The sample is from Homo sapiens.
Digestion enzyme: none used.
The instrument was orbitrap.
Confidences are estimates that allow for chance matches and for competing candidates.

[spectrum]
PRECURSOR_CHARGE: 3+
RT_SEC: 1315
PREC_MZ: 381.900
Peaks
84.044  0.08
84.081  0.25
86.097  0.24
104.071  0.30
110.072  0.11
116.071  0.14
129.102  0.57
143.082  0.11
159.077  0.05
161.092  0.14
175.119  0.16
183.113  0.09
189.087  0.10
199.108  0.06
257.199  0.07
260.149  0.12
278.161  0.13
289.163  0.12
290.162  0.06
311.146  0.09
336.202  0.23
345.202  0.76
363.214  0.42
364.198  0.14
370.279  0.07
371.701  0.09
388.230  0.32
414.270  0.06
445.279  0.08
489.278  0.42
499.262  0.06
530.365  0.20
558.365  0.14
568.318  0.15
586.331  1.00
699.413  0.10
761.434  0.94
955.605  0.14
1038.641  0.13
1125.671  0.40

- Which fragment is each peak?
  175.119 (y1), 289.163 (y2), 388.230 (y3), 489.278 (y4), 586.331 (y5), 699.413 (y6), 955.605 (y8), 189.087 (b2), 445.279 (b4), 558.365 (b5), 568.318 (y5-H2O), 1038.641 (y9-H2O), 161.092 (a2), 530.365 (a5), 370.279 (int(KKI)), 84.081 (immonium K-NH3), 86.097 (immonium L/I)

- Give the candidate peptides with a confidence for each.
  STKKIPTVNR - 99%

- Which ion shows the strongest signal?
  Peak at m/z 586.331, assigned y5: the last 5 residues (PTVNR), charge 1+.